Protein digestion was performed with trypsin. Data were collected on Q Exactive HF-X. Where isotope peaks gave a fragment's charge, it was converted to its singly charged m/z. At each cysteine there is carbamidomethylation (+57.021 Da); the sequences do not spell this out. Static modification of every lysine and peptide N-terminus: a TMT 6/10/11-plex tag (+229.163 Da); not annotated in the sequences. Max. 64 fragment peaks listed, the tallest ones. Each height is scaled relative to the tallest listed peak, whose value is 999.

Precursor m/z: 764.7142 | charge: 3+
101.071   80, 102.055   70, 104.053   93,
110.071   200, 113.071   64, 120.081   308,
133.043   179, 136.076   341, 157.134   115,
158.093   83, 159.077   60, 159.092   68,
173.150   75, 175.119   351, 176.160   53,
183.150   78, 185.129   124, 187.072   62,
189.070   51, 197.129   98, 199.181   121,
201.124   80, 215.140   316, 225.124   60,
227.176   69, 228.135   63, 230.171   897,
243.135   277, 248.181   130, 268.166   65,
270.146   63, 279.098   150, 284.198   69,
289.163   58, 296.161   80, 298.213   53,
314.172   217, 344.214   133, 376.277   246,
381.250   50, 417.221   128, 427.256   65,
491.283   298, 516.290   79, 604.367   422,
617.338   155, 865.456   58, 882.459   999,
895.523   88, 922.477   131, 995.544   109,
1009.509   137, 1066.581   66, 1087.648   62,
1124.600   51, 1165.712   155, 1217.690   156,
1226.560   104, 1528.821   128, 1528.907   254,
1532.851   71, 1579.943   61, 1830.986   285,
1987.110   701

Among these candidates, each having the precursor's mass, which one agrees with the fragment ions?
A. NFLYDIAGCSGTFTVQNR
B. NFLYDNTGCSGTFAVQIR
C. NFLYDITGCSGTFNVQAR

Pick A, NFLYDIAGCSGTFTVQNR.

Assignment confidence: high, 99%
What each peak is:
882.459  b5
230.171  intact tag
604.367  b3
175.119  y1
136.076  immonium Y
120.081  immonium F
491.283  b2
133.043  immonium C(cam)
617.338  y5
1009.509  y9
344.214  b1
922.477  y8
417.221  y3
995.544  b6
1226.560  y11
158.093  y1-17
101.071  immonium Q
516.290  y4
1066.581  b7
865.456  y7
289.163  y2